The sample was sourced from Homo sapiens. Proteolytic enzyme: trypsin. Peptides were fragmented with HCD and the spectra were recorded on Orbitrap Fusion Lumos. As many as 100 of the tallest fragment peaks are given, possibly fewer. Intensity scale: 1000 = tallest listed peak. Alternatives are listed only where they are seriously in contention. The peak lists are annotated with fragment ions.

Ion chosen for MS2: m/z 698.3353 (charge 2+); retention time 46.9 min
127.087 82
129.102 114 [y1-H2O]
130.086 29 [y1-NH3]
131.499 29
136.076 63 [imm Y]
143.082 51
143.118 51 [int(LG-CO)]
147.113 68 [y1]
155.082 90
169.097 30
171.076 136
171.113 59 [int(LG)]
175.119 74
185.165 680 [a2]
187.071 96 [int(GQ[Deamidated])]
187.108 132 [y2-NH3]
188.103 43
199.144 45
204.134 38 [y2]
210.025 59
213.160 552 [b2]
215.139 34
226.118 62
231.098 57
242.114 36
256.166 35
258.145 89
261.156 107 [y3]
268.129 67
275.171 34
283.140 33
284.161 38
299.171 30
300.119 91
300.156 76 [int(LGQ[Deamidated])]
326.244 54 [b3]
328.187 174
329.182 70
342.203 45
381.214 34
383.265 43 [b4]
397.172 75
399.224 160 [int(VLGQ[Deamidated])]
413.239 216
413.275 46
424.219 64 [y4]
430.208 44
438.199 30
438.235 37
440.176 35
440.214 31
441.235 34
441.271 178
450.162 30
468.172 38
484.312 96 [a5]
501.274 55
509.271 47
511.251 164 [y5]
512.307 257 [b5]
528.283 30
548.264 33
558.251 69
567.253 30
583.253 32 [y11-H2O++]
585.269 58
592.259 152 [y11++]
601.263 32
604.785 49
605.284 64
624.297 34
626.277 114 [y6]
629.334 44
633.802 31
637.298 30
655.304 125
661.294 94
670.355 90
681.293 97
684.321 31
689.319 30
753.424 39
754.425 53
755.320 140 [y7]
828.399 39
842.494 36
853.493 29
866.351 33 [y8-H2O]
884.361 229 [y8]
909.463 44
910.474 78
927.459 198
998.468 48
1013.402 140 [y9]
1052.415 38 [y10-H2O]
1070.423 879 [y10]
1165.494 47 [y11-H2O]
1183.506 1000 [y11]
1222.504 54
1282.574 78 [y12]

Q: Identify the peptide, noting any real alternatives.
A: IVLGQ[Deamidated]EQ[Deamidated]DSYGGK
Posterior probability: 0.99

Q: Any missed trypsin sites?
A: None were missed.

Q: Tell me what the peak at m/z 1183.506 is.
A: m/z 1183.506 is labelled y11, which refers to the last 11 residues (LGQEQDSYGGK), charge 1+.

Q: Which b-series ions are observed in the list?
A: b2, b3, b4 and b5.